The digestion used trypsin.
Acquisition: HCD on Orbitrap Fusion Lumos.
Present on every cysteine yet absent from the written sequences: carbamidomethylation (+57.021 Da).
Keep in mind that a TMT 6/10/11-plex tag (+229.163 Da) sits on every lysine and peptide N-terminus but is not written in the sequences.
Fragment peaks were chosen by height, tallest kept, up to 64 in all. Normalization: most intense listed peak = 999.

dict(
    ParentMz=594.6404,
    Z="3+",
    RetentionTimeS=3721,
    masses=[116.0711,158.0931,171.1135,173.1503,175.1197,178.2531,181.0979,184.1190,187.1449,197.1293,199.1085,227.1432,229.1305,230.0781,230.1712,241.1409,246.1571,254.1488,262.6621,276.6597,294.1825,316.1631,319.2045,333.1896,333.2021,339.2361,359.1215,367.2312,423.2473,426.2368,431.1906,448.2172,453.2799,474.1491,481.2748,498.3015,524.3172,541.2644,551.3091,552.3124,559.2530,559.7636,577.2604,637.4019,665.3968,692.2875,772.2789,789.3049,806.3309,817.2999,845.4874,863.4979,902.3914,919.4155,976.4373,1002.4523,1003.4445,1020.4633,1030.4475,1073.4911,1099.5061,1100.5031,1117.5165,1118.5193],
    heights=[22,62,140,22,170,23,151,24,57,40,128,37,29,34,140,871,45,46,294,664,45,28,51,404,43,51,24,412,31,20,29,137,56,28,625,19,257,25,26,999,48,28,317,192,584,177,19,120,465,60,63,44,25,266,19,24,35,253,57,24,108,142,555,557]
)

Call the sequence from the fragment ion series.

The 3+ precursor at m/z 594.6404 corresponds to a neutral mass of 1780.899 Da.

y series (read from the C-terminus; start 19.018, water plus a proton):
y1 175.1197: +156.1019 = R
y2 246.1571: +71.0374 = A
y3 333.1896: +87.0325 = S
y4 448.2172: +115.0276 = D
y5 577.2604: +129.0432 = E
y6 692.2875: +115.0271 = D
y7 806.3309: +114.0434 = N
y8 919.4155: +113.0846 = L/I
y9 1020.4633: +101.0478 = T
y10 1117.5165: +97.0532 = P
The last y ion falls 664.39 short of MH+, which corresponds to a gap (residues unknown)

b-ion ladder, read starting at the N-terminus, from a single proton (1.007):
b1 367.2312: +366.2239 = H with the terminal +229.16
b2 481.2748: +114.0436 = N
b3 552.3124: +71.0376 = A
b4 665.3968: +113.0844 = L/I
b6 863.4979: +198.1011 = possibly P + T (order not shown)

Record: peptide HNALPTINDEDSAR, matched; mass 1780.891 Da, calculated. Caveat: nothing in these steps tells L from I.

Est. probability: 0.99
What each peak is:
158.0931: y1-NH3
171.1135: PT-CO internal
175.1197: y1
181.0979: PT-H2O internal
184.1190: b1²⁺
199.1085: PT internal
229.1305: y2-NH3
230.0781: ND internal
230.1712: tag ion
241.1409: b2²⁺
246.1571: y2
276.6597: b3²⁺
316.1631: y3-NH3
333.1896: y3
333.2021: b4²⁺
339.2361: a1
359.1215: NDE internal
367.2312: b1
423.2473: b6-H2O²⁺
426.2368: PTIN internal
431.1906: y4-NH3
448.2172: y4
453.2799: a2
474.1491: NDED internal
481.2748: b2
524.3172: a3
541.2644: PTIND internal
552.3124: b3
577.2604: y5
637.4019: a4
665.3968: b4
692.2875: y6
789.3049: y7-NH3
806.3309: y7
845.4874: b6-H2O
863.4979: b6
902.3914: y8-NH3
919.4155: y8
1002.4523: y9-H2O
1003.4445: y9-NH3
1020.4633: y9
1099.5061: y10-H2O
1100.5031: y10-H2O 13C
1117.5165: y10
1118.5193: y10 13C